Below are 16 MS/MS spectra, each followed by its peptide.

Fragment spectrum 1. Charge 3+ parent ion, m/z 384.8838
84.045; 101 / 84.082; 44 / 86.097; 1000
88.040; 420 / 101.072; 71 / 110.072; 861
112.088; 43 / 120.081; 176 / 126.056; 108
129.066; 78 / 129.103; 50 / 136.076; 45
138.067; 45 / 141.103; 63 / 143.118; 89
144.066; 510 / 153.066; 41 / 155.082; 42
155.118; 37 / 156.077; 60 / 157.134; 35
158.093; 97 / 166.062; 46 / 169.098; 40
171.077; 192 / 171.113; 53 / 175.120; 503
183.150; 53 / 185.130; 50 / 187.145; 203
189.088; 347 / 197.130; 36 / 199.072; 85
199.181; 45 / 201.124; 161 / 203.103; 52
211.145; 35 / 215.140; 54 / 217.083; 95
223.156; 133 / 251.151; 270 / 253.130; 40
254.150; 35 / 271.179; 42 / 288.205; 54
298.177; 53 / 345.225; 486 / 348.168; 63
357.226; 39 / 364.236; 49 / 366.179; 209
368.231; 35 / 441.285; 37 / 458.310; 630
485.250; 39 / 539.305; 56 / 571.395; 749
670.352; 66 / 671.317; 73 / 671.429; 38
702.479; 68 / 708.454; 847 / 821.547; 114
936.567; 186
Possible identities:
  DTDLHLLGIR (almost certain)
Formula: C50H85N15O16
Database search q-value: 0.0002
From protein: Arginase (rocF, A0ABY3YWL7)
Neutral mass: 1151.630 Da
Order taken from the database: D1-T2
Peak labels: 86.097: imm(L/I); 88.040: a1; 110.072: imm(H); 112.088: imm(R-17); 143.118: int(LG-28); 158.093: y1-17; 171.113: int(LG); 175.120: y1; 189.088: a2; 199.072: b2-18; 217.083: b2; 223.156: int(LH-28); 251.151: int(LH); 271.179: y2-17; 288.205: y2; 345.225: y3; 364.236: int(LHL); 366.179: int(DLH); 441.285: y4-17; 458.310: y4; 571.395: y5; 708.454: y6; 821.547: y7; 936.567: y8

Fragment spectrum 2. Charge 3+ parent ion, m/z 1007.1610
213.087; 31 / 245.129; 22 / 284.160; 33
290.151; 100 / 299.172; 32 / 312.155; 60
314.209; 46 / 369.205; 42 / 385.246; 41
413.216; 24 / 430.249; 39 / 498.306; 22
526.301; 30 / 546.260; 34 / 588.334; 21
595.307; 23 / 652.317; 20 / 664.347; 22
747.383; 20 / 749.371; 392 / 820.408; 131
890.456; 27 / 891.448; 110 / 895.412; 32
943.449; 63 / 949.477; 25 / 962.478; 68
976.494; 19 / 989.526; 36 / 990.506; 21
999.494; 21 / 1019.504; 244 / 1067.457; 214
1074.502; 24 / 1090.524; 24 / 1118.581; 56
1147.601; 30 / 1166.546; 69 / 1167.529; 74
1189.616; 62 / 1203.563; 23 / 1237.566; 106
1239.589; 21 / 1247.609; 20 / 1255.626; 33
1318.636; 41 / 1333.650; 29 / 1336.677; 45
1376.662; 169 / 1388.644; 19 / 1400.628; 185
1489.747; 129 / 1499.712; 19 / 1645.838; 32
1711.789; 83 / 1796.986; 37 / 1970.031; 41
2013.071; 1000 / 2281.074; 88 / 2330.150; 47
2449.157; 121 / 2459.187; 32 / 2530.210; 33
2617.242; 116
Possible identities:
  AAFLSAEGTANDHDLGLFAVGAAAPGPEHGR (almost certain)
Formula: C132H199N39O43
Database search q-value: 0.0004
From protein: Catechol-2,3-dioxygenase (catE, A0ABY3Z6Y3)
Neutral mass: 3018.461 Da
Order taken from the database: A1-F3, G8-D14, L15-L17, G26-E28, H29-R31
Peak labels: 290.151: b3; 299.172: int(AVGA); 369.205: y3; 595.307: y13^2; 652.317: y6; 749.371: y7; 820.408: y8; 891.448: y9; 962.478: y10; 1019.504: y11; 1118.581: y12; 1189.616: y13; 1336.677: y14; 1400.628: b14; 1489.747: y16-17; 2330.150: y24; 2459.187: y25; 2530.210: y26; 2617.242: y27

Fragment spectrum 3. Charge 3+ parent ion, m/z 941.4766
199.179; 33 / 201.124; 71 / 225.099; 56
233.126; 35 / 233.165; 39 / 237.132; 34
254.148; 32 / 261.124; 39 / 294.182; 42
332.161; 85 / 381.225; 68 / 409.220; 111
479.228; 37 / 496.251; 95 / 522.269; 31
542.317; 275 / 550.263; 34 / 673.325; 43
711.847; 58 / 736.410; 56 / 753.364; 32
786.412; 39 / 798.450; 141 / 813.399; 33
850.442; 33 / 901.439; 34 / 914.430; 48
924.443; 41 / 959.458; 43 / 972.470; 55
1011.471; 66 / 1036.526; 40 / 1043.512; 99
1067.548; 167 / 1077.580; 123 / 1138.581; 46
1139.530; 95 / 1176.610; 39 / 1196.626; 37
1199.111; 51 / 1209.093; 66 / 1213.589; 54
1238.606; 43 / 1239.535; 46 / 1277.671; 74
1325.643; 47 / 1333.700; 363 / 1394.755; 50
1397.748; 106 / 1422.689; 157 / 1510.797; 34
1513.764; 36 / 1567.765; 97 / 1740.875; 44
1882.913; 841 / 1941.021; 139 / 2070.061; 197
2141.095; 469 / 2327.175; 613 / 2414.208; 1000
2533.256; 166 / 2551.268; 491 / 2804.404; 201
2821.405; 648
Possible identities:
  ATVHSWAESLNLQAEIISGTGDNRPR (highly likely)
Formula: C120H192N38O41
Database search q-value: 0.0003
From protein: phosphoserine phosphatase (serB, A0ABY3Z921)
Neutral mass: 2821.408 Da
Order taken from the database: A1-H4, S9-L10, N11-L12, Q13-I17, S18-D22, N23-R24, P25-R26
Peak labels: 201.124: int(TV); 225.099: int(HS); 254.148: b3-18; 381.225: a4; 409.220: b4; 496.251: b5; 542.317: y4; 753.364: b7; 959.458: y9; 1199.111: y22-17^2; 1513.764: y14; 1740.875: y16; 1941.021: y18; 2070.061: y19; 2141.095: y20; 2327.175: y21; 2414.208: y22; 2533.256: b24-18; 2551.268: b24

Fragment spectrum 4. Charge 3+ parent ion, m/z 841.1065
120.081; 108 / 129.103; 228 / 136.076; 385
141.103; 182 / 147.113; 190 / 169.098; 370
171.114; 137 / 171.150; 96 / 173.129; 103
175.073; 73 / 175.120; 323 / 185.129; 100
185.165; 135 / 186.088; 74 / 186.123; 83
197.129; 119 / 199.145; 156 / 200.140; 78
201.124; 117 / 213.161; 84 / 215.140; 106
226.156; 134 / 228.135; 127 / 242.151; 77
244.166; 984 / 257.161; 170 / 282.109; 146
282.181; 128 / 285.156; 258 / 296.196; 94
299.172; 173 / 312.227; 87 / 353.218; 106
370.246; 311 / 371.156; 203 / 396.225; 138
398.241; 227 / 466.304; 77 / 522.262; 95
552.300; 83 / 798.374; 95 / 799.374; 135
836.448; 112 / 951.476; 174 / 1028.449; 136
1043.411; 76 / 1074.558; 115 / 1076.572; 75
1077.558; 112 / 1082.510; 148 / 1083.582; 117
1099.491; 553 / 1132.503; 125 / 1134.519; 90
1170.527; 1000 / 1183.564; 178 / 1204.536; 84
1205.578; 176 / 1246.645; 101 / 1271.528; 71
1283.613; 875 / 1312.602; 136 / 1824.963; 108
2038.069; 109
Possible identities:
  DSPALNVAGQIHLQGAQVTVYDPK (highly likely)
Formula: C111H177N31O36
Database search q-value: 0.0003
From protein: UDP-glucose 6-dehydrogenase (ywqF2, A0ABY3Z6M9)
Neutral mass: 2520.298 Da
Order taken from the database: D1-A4, N6-V7, A8-Q14, G15-V20, Y21-D22
Peak labels: 129.103: y1-18; 136.076: imm(Y); 147.113: y1; 175.073: a2; 226.156: y2-18; 228.135: int(VAG); 244.166: y2; 282.109: b3-18; 282.181: int(PAL); 285.156: int(NVA); 299.172: int(ALN); 371.156: b4; 396.225: int(PALN); 398.241: int(ALNV); 522.262: y4; 1077.558: y10; 1824.963: y17; 2038.069: y19

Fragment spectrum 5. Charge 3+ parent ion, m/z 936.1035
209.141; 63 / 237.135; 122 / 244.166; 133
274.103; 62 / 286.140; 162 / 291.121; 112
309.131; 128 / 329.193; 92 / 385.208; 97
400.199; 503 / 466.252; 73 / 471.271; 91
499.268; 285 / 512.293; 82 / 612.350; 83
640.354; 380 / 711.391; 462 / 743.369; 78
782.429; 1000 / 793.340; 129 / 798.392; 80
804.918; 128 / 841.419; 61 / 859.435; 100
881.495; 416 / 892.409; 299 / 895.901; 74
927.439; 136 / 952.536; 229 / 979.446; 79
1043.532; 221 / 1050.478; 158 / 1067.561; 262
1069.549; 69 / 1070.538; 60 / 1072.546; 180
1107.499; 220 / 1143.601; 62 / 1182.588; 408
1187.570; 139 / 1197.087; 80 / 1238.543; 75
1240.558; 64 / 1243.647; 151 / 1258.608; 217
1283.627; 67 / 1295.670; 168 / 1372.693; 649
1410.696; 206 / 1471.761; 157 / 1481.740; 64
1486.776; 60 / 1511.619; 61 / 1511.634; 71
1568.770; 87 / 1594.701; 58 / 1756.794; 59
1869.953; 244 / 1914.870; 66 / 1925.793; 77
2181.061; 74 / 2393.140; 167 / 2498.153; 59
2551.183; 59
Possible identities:
  GNHPAANMVSAGMSADLDDAVAAGATHVR (almost certain)
Formula: C114H184N38O41S2
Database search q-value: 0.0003
From protein: Pyridoxal phosphate homeostasis protein (SRIMR7_30645, A0ABY3ZDK8)
Neutral mass: 2805.289 Da
Order taken from the database: G1-H3, P4-M8, G24-A25, T26-R29
Peak labels: 209.141: int(HV-28); 237.135: int(HV); 274.103: int(SAD); 286.140: int(DAV); 291.121: b3-18; 309.131: b3; 512.293: y4; 640.354: y6; 711.391: y7; 782.429: y8; 793.340: b8; 881.495: y9; 892.409: b9; 952.536: y10; 979.446: b10; 1050.478: b11; 1067.561: y11; 1107.499: b12; 1182.588: y12; 1238.543: b13; 1295.670: y13; 1410.696: y14; 1481.740: y15; 1511.634: b16; 1568.770: y16; 1925.793: b20; 2498.153: y26

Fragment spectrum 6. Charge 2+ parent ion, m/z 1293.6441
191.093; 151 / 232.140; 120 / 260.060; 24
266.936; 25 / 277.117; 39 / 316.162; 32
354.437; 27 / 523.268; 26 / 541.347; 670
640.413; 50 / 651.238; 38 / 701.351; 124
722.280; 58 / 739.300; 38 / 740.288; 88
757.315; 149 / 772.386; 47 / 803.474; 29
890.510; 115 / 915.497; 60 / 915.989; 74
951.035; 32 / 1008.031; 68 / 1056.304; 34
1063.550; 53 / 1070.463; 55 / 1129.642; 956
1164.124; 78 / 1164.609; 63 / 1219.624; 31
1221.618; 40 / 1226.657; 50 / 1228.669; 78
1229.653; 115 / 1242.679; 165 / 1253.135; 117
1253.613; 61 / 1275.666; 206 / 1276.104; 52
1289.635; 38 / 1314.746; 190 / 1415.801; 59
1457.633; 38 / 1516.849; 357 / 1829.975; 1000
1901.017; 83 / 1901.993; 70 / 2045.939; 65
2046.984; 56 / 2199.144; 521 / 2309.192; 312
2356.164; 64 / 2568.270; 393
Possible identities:
  GSDQPSNAPTDTTGKPAASYVPLVGR (almost certain)
Formula: C110H176N32O40
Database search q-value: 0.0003
From protein: LexA repressor (lexA2, A0ABY3YYS8)
Neutral mass: 2585.274 Da
Order taken from the database: G1-S2, D3-Q4, P5-S6, P9-D11, G14-K15, P16-A18, P22-V24, G25-R26
Peak labels: 232.140: y2; 541.347: y5; 640.413: y6; 739.300: b8-18; 740.288: b8-17; 757.315: b8; 803.474: y7; 890.510: y8; 915.497: y18^2; 1008.031: y20^2; 1129.642: y11; 1221.618: y24^2; 1314.746: y13; 1415.801: y14; 1516.849: y15; 1829.975: y18; 1901.017: y19; 2045.939: b21; 2199.144: y22; 2309.192: y23-18

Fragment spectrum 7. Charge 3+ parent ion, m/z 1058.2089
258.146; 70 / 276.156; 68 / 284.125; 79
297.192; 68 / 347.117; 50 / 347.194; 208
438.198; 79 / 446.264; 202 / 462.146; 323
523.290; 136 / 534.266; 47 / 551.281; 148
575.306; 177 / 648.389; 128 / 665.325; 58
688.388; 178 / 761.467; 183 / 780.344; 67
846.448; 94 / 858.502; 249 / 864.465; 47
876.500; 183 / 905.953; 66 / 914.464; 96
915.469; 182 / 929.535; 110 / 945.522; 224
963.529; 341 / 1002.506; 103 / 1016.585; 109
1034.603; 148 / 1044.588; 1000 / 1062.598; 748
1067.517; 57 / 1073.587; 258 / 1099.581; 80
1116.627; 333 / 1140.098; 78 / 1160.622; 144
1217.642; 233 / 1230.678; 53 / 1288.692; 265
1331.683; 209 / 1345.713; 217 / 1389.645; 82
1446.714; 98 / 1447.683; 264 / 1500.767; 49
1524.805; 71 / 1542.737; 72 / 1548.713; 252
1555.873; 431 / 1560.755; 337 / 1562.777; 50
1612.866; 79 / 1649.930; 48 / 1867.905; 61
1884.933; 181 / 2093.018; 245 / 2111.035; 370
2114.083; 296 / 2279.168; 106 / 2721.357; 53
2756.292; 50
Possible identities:
  VVALGAHLDSVPEGPGINDNGSGSAGLLEVAEK (almost certain)
Formula: C136H222N38O49
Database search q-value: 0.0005
From protein: Leupeptin-inactivating enzyme 1 (lieA2, A0ABY3ZF77)
Neutral mass: 3171.605 Da
Order taken from the database: V1-H7, P12-E13, P15-I17, G23-S24, G26-L27, E32-K33
Peak labels: 258.146: y2-18; 276.156: y2; 284.125: int(PEG); 347.194: y3; 438.198: int(PEGPG); 446.264: y4; 551.281: int(PEGPGI); 575.306: y5; 648.389: b7; 688.388: y6; 761.467: b8; 858.502: y8; 876.500: b9; 905.953: y19-17^2; 914.464: y19^2; 929.535: y9; 945.522: b10-18; 963.529: b10; 1034.603: a11; 1044.588: b11-18; 1062.598: b11; 1073.587: y11; 1160.622: y12; 1217.642: y13; 1288.692: b13; 1331.683: y14; 1345.713: b14; 1446.714: y15; 1542.737: y16-18; 1560.755: y16; 1612.866: b17; 1867.905: y20-17; 1884.933: y20; 2093.018: y22-18; 2111.035: y22

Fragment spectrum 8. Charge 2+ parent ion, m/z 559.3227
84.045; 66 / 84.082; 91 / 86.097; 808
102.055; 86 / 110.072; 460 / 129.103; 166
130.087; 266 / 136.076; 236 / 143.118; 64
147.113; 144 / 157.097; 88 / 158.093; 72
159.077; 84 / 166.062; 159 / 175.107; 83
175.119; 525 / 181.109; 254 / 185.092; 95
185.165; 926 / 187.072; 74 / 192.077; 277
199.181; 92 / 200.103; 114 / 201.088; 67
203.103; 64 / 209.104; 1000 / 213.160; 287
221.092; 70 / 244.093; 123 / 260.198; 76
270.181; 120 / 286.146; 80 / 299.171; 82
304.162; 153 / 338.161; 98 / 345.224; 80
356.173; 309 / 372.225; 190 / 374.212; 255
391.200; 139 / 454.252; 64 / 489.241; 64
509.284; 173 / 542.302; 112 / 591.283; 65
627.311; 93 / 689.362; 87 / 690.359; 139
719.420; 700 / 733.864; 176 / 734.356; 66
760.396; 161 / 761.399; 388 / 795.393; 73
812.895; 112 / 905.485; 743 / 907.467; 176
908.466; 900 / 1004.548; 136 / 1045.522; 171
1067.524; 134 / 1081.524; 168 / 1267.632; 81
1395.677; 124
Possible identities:
  LVGEPLHGPAK (almost certain)
Formula: C51H84N14O14
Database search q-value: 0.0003
From protein: Haloacid dehalogenase-like hydrolase (SRIMR7_21455, A0ABY3Z5C3)
Neutral mass: 1116.631 Da
Order taken from the database: P5-L6, G8-A10
Peak labels: 84.045: imm(E-18); 84.082: imm(K-17); 86.097: imm(L/I); 102.055: imm(E); 110.072: imm(H); 129.103: y1-18; 130.087: y1-17; 147.113: y1; 185.165: a2; 213.160: b2; 270.181: b3; 372.225: y4; 509.284: y5; 719.420: y7; 905.485: y9; 1004.548: y10

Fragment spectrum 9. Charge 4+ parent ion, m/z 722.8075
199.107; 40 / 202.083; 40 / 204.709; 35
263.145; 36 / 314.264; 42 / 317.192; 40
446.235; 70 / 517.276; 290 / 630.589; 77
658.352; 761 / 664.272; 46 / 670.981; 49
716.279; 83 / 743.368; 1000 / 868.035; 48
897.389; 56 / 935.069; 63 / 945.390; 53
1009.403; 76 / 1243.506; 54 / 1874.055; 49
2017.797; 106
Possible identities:
  SGGSGQDHQHHDHQHQDEQPEAEAAR (highly likely)
Formula: C114H166N44O46
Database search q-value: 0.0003
From protein: Ribonuclease E (rne, A0ABY3Z6B9)
Neutral mass: 2887.201 Da
Order taken from the database: S1-G3, S4-D12, H13-E18, P20-E21, A24-R26
Peak labels: 202.083: b3; 317.192: y3; 446.235: y4; 517.276: y5; 743.368: y7; 1009.403: b18^2; 1243.506: b12; 2017.797: b18

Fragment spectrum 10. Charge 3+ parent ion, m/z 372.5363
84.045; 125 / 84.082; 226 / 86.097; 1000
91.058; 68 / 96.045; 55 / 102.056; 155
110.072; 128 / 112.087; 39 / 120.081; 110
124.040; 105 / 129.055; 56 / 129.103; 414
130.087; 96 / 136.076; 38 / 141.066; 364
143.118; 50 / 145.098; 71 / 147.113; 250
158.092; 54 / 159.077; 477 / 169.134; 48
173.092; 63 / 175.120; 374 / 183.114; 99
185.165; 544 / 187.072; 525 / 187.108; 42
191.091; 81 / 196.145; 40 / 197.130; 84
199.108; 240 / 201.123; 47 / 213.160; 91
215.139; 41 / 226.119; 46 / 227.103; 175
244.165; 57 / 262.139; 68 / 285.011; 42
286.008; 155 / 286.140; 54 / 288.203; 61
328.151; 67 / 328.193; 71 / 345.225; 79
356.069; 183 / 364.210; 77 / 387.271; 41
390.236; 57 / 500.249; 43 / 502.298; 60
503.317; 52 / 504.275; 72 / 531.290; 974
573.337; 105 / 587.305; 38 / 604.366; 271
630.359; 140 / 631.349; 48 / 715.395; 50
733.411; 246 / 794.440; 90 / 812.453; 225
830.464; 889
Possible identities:
  GEVPETLKDK (almost certain)
Formula: C48H82N12O18
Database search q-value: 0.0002
From protein: ATP-dependent Clp protease ATP-binding subunit ClpC1 (clpC4, A0ABY3Z1N9)
Neutral mass: 1114.587 Da
Order taken from the database: G1-E2
Peak labels: 84.045: imm(E-18); 84.082: imm(K-17); 86.097: imm(L/I); 102.056: imm(E); 129.103: y1-18; 130.087: y1-17; 147.113: y1; 159.077: a2; 169.134: int(VP-28); 187.072: b2; 187.108: y3-17^2; 197.130: int(VP); 199.108: int(PE-28); 215.139: int(TL); 227.103: int(PE); 262.139: y2; 286.140: b3; 328.151: int(PET); 390.236: y3; 503.317: y4; 604.366: y5; 715.395: y6-18; 733.411: y6; 812.453: y7-18; 830.464: y7

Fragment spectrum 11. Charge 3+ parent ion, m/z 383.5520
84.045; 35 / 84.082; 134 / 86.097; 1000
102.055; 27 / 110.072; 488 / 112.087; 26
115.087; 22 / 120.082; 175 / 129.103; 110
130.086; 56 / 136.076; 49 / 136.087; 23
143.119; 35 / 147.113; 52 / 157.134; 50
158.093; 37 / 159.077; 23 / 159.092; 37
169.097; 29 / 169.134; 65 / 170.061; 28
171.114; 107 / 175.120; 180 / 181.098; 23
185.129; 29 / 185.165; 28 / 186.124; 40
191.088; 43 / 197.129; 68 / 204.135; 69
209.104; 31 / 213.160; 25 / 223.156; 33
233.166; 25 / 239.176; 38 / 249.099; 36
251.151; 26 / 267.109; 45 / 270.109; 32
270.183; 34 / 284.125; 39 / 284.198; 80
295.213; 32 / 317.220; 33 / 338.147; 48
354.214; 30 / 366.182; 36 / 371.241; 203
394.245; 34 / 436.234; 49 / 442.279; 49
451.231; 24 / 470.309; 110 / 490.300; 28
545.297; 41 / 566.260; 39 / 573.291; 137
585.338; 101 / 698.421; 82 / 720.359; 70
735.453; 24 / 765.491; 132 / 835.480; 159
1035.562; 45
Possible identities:
  LAEHLDVPVR (almost certain)
Formula: C51H85N15O15
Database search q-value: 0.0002
From protein: Helix-turn-helix protein (SRIMR7_06890, A0ABY3YWS8)
Neutral mass: 1147.634 Da
Order taken from the database: P8-V9
Peak labels: 84.045: imm(E-18); 86.097: imm(L/I); 102.055: imm(E); 110.072: imm(H); 112.087: imm(R-17); 157.134: a2; 158.093: y1-17; 169.134: int(VP-28); 175.120: y1; 185.129: b2; 186.124: y3^2; 197.129: int(VP); 223.156: int(HL-28); 249.099: int(EH-18); 251.151: int(HL); 267.109: int(EH); 338.147: int(AEH); 354.214: y3-17; 371.241: y3; 451.231: b4; 470.309: y4; 585.338: y5; 698.421: y6; 835.480: y7; 1035.562: y9

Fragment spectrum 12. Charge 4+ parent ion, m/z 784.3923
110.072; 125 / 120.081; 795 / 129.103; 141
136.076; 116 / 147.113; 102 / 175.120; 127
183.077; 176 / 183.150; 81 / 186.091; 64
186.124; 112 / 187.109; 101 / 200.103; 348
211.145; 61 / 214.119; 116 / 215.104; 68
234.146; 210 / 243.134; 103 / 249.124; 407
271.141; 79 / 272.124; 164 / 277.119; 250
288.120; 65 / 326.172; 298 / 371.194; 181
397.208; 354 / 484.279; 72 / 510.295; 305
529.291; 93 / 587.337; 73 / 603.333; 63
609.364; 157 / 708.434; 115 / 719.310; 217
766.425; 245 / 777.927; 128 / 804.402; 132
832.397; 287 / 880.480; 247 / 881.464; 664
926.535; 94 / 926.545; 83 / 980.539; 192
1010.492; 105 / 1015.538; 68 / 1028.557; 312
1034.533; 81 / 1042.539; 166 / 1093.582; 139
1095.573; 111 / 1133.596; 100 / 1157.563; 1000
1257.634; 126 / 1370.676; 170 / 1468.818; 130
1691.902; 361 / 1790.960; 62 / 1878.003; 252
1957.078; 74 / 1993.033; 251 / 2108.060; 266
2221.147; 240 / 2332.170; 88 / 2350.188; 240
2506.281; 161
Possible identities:
  AQAQTEGVELDDSVHSLEALDQLRPAWR (almost certain)
Formula: C134H212N40O47
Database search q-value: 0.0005
From protein: DUF3806 domain-containing protein (SRIMR7_07550, A0ABY3YXE2)
Neutral mass: 3133.540 Da
Order taken from the database: A1-Q2, Q4-E6, G7-V8, S16-D21, Q22-R24, P25-W27
Peak labels: 110.072: imm(H); 175.120: y1; 183.077: b2-17; 200.103: b2; 271.141: b3; 288.120: int(TEG); 529.291: y4; 777.927: y13^2; 926.535: y7; 1010.492: b10-17; 1691.902: y14; 1790.960: y15; 1878.003: y16; 1993.033: y17; 2108.060: y18; 2221.147: y19; 2332.170: y20-18; 2350.188: y20; 2506.281: y22

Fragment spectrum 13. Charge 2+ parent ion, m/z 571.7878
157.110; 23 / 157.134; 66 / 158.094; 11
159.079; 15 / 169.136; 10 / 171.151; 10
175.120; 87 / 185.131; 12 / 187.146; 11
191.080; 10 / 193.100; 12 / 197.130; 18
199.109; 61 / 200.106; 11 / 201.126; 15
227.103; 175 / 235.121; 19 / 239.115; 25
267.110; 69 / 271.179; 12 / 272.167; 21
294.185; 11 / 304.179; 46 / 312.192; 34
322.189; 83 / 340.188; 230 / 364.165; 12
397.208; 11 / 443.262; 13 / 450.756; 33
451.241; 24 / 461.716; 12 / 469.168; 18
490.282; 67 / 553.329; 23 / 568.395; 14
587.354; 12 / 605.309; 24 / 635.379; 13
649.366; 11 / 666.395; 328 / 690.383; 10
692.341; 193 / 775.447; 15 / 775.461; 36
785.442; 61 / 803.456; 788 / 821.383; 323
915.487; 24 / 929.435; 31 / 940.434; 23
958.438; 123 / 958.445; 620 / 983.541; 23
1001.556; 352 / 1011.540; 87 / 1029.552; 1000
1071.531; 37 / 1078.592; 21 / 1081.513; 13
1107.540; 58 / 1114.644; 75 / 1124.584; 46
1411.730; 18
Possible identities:
  HRAC(+57.02)AGPAFR (highly likely)
Formula: C48H75N19O12S
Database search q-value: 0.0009
From protein: Uncharacterized protein (SRIMR7_42035, A0ABY3ZEK9)
Neutral mass: 1141.561 Da
Order taken from the database: H1-G6, P7-A8
Peak labels: 158.094: y1-17; 175.120: y1; 304.179: y2-18; 322.189: y2; 490.282: y4; 821.383: b8

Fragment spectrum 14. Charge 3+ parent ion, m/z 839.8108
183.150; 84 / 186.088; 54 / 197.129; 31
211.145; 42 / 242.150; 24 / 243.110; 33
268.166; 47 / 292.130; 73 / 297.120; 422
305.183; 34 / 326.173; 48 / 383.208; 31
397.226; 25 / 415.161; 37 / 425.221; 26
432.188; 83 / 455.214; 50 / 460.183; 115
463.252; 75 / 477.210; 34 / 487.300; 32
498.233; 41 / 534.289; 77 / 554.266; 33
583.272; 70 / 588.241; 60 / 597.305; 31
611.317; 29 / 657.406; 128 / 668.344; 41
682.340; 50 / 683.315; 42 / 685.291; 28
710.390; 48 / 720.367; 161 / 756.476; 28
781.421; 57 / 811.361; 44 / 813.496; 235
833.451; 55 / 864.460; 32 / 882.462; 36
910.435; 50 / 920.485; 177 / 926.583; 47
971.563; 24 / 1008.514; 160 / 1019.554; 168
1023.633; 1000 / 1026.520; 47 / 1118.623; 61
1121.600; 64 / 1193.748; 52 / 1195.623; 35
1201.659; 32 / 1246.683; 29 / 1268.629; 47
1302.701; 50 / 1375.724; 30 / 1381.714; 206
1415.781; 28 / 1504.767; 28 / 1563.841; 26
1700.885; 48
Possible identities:
  IPWVDVATGSLGQGLPIGVGLALAGR (almost certain)
Formula: C115H189N31O32
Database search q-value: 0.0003
From protein: Transketolase 2 (tktB, A0ABY3YVY9)
Neutral mass: 2516.411 Da
Order taken from the database: I1-P2, V4-D5, T8-S10, L11-Q13, G20-L21, A22-R26
Peak labels: 183.150: a2; 186.088: int(GQ); 211.145: b2; 242.150: int(GLA); 243.110: int(GQG); 268.166: int(GLP); 383.208: int(PWV); 397.226: b3; 487.300: y5; 498.233: int(PWVD); 597.305: int(PWVDV); 611.317: b5; 657.406: y7; 668.344: int(PWVDVA); 710.390: b6; 756.476: y8; 781.421: b7; 813.496: y9; 864.460: b8-18; 926.583: y10; 1008.514: b10-18; 1023.633: y11; 1026.520: b10; 1121.600: b11-18; 1193.748: y13; 1381.714: b14

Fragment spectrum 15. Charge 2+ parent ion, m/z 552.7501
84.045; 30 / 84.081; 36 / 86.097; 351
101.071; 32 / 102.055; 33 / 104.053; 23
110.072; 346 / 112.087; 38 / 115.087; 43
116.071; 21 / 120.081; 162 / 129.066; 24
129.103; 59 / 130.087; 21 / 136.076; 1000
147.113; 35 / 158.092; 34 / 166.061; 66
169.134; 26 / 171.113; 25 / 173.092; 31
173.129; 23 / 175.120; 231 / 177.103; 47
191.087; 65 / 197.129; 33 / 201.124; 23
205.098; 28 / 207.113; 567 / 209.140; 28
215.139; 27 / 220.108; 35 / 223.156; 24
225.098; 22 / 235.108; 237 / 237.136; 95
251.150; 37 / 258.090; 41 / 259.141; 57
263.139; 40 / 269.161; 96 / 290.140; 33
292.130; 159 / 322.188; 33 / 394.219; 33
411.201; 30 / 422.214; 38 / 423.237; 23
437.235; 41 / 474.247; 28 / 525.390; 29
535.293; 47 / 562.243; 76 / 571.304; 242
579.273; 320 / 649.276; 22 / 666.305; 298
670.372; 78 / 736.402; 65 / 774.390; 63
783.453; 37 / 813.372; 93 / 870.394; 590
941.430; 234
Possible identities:
  YAGFSPC(+57.02)FR (almost certain)
Formula: C51H69N13O13S
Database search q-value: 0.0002
From protein: Serine--tRNA ligase (serS, A0ABY3Z2B6)
Neutral mass: 1103.486 Da
Order taken from the database: P6-C7
Peak labels: 101.071: int(AG-28); 112.087: imm(R-17); 120.081: imm(F); 129.066: int(AG); 136.076: imm(Y); 158.092: y1-17; 175.120: y1; 177.103: int(GF-28); 205.098: int(GF); 207.113: a2; 235.108: b2; 258.090: int(PC(+57.02)); 290.140: y4^2; 292.130: b3; 322.188: y2; 562.243: y4-17; 579.273: y4; 649.276: y5-17; 666.305: y5; 813.372: y6; 870.394: y7; 941.430: y8

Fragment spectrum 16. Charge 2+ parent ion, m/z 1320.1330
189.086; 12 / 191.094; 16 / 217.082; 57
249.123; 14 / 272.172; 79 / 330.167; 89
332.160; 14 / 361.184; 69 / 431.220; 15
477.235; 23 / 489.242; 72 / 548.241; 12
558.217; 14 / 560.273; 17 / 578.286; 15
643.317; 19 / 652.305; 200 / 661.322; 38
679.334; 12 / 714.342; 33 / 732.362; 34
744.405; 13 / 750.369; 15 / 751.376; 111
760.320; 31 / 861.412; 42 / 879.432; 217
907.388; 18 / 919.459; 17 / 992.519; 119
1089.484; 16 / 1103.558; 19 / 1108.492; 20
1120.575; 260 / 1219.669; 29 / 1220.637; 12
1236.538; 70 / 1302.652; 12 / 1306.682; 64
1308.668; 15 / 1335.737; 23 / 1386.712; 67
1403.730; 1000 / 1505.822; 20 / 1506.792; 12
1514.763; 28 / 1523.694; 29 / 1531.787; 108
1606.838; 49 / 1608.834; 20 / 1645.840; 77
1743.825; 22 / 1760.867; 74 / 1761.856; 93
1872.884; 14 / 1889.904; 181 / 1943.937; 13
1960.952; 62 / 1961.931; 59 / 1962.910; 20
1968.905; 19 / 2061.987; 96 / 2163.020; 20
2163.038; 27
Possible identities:
  SEIFTTAEDNQPSVQIQVYQGER (almost certain)
Formula: C113H175N31O42
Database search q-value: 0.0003
From protein: Chaperone protein DnaK (dnaK1, A0ABY3Z805)
Neutral mass: 2638.251 Da
Order taken from the database: S1-E2, E8-D9, S13-V14, G21-R23
Peak labels: 189.086: a2; 217.082: b2; 249.123: int(FT); 330.167: b3; 361.184: y3; 477.235: b4; 489.242: y4; 560.273: b5-18; 578.286: b5; 652.305: y5; 661.322: b6-18; 679.334: b6; 732.362: b7-18; 750.369: b7; 751.376: y6; 879.432: y7; 992.519: y8; 1103.558: y9-17; 1108.492: b10; 1120.575: y9; 1236.538: b11; 1306.682: y11; 1386.712: y12-17; 1403.730: y12; 1514.763: y13-17; 1531.787: y13; 1645.840: y14; 1743.825: b16-17; 1872.884: y16-17; 1889.904: y16; 1960.952: y17; 2061.987: y18; 2163.038: y19

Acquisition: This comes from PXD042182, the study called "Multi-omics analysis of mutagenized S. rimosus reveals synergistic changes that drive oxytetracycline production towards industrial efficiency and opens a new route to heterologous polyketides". The sample was obtained from Streptomyces rimosus subsp. rimosus. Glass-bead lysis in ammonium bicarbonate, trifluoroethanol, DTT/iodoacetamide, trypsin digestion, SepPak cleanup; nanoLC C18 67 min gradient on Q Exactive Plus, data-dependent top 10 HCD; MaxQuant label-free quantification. Digest: trypsin. The peak lists were processed by MaxQuant, which moves fragments of known charge to their 1+ m/z.